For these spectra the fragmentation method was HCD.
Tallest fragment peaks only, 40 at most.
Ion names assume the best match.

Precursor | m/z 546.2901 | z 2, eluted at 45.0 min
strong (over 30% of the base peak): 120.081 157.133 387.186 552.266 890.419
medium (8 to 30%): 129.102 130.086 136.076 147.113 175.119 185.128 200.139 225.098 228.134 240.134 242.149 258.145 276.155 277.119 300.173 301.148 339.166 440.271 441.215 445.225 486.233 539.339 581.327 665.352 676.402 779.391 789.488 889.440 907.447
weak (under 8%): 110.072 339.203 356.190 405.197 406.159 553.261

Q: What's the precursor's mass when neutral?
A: A neutral mass of 1090.566 Da follows from (m/z − 1.00728) × 2.

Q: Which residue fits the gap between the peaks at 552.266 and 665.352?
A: Here the gap is 113.086, a match for leucine or isoleucine (L/I) with its residue mass of 113.084.

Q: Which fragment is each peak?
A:
120.081,immonium F
129.102,y1-H2O
130.086,y1-NH3
147.113,y1
157.133,a2
185.128,b2
200.139,internal NL-CO
228.134,internal NL
242.149,internal LQ
258.145,y2-H2O
276.155,y2
277.119,internal FE
356.190,internal LQN
387.186,y3-H2O
405.197,y3
406.159,internal FEE
445.225,y7-H2O²⁺
552.266,y4
665.352,y5
779.391,y6
889.440,y7-H2O
890.419,y7-NH3
907.447,y7

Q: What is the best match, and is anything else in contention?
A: ALQNLFEEK - 99%

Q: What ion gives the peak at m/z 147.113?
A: Ion y1 is the peak at m/z 147.113: the last residue (K), charge 1+.

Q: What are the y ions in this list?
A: y1, y2, y3, y4, y5, y6 and y7.